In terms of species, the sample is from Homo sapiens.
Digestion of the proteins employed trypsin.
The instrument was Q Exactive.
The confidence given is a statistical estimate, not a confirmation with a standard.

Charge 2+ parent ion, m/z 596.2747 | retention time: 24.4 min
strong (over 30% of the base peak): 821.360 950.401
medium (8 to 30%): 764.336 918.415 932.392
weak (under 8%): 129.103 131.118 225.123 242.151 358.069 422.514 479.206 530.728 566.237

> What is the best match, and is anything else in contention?
1. LQEGPTSC[Carbamidomethyl]SGR | 99%

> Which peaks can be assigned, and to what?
{"b2-NH3": 225.123, "b2": 242.151, "y4": 479.206, "y10-H2O(2+)": 530.728, "y5": 566.237, "y7": 764.336, "y8": 821.360, "y9-H2O": 932.392, "y9": 950.401}

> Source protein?
Scavenger receptor cysteine-rich type 1 protein M130 (CD163, Q86VB7), residues 931 to 941.

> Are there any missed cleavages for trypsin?
None were missed.